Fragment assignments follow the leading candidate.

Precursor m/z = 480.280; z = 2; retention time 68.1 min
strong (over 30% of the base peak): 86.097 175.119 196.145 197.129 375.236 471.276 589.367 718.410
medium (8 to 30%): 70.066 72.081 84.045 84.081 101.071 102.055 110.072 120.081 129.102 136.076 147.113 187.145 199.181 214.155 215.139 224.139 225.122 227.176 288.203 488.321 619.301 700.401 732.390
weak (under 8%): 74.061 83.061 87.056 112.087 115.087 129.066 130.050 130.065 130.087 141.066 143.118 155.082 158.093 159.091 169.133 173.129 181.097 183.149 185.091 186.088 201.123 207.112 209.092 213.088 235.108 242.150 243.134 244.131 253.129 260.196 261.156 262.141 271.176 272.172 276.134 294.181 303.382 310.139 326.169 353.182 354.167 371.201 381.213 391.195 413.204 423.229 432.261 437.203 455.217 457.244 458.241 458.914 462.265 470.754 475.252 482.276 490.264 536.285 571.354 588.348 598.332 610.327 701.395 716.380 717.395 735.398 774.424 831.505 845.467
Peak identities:
ion	m/z
imm T	74.061
imm E-H2O	84.045
imm L/I	86.097
a1	101.071
imm E	102.055
imm R-NH3	112.087
y1-NH3	158.093
internal LS-CO	173.129
y1	175.119
internal TL-CO	187.145
internal TL-H2O	197.129
internal LS	201.123
a2	214.155
internal TL	215.139
b2-H2O	224.139
b2-NH3	225.122
b2	242.150
internal LE	243.134
y2-NH3	271.176
y2	288.203
b3-H2O	353.182
b3-NH3	354.167
y3	375.236
b4-NH3	455.217
p-H2O++	471.276
y4	488.321
y5-H2O	571.354
y5	589.367
y6-H2O	700.401
y6	718.410
Putative peptide: QLETLSIR [very high, 99%]
Modifications: none
Theoretical neutral mass: 958.5447 Da
Source protein: Small nuclear ribonucleoprotein Sm D1 (SNRPD1, P62314)
Peptide ends: one end was not made by the enzyme
Residues the ladder does not order: Q1-L2

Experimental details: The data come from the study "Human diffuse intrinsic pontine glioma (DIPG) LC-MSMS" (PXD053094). Taxon: Homo sapiens. The study examines how H3.3K27M oncohistones drive CREB5/ID1 expression to sustain stem-like states in diffuse intrinsic pontine glioma cells, and how CREB5 cooperates with BRG1. Flag-tag immunoprecipitation coupled with mass spectrometry was used to identify interaction partners of a Flag-tagged bait, compared with an empty-vector control. Whole-cell lysates of DIPG cells immunoprecipitated with anti-Flag affinity gel, eluates run on SDS-PAGE, Coomassie-stained bands excised, in-gel digested and analysed by LC-MS/MS on a Q Exactive HF; database search against human UniProt at 1% FDR. Sample conditions: material: anti-Flag immunoprecipitate from whole-cell lysate; extract: Flag affinity pull-down, SDS-PAGE gel bands. Digested with trypsin. Mass spectrometer Q Exactive HF, fragmentation HCD.